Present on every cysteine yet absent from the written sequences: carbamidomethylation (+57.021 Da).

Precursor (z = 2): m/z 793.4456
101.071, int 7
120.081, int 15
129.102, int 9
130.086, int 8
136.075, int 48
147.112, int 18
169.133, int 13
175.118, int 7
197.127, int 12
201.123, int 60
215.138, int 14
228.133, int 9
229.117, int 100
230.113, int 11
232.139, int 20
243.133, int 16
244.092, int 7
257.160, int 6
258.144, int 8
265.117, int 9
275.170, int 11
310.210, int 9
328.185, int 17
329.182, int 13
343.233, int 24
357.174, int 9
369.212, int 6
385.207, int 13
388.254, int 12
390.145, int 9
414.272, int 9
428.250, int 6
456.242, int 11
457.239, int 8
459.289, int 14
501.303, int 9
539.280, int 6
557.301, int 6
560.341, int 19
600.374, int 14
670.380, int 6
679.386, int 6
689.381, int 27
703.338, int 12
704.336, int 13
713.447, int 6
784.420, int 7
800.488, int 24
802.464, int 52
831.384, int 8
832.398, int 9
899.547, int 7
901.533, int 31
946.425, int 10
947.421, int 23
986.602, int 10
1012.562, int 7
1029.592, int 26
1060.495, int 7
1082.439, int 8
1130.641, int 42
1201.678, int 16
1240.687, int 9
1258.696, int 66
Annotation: 101.07 immonium Q, 129.10 y1-18, 130.09 y1-17, 147.11 y1, 201.12 a2, 215.14 int(LE-28), 228.13 int(QV), 229.12 b2, 230.11 int(TQ), 243.13 int(LE), 257.16 y2-18, 258.14 y2-17, 275.17 y2, 328.19 b3, 329.18 int(TQV), 385.21 b4, 388.25 y3, 428.25 a5, 456.24 b5, 459.29 y4, 539.28 b6-18, 560.34 y5, 670.38 y13-18^2, 679.39 y13^2, 689.38 y6, 784.42 b8, 802.46 y7, 901.53 y8, 1012.56 y9-17, 1029.59 y9, 1130.64 y10, 1201.68 y11, 1240.69 y12-18, 1258.70 y12
Likeliest peptide: DLVGATQVLETALQK, probability 0.99
PTMs: none
Calculated monoisotopic mass: 1584.8723 Da
Mass error: +2.7 ppm

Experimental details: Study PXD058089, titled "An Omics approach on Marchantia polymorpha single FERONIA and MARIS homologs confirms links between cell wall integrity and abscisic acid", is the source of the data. The sample was taken from Marchantia polymorpha. Sample conditions: run type: fraction series; material: thallus with rhizoids; pooled conditions: Tak-1, Tak-2, Mpfer-1, Mpmri-1; extract: strong cation exchange fractionation; fraction: SCX fraction 5. Digestion protease: trypsin. Note that the data were acquired on Q Exactive Plus with HCD fragmentation.